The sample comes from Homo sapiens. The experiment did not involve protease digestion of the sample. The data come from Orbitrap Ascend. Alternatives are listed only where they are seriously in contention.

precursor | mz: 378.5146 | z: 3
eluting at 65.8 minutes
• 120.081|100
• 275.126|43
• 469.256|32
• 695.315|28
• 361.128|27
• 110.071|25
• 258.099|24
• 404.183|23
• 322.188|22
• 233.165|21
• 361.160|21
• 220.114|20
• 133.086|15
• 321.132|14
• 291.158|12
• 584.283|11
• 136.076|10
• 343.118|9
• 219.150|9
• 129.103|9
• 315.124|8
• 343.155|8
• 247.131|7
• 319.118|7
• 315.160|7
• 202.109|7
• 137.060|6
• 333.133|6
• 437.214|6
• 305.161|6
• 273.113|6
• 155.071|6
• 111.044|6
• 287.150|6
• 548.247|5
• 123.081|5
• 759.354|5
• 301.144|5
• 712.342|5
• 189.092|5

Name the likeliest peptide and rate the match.
#1 HHFQDFRF | almost certain

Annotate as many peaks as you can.
322.188 (y2); 469.256 (y3); 584.283 (y4); 712.342 (y5); 275.126 (b2); 305.161 (y2-NH3); 695.315 (y5-NH3); 404.183 (b3-H2O); 247.131 (a2); 110.071 (immonium H); 120.081 (immonium F)

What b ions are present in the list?
b2.

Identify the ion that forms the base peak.
The annotation at m/z 120.081 is immonium F, which stands for the immonium ion of phenylalanine.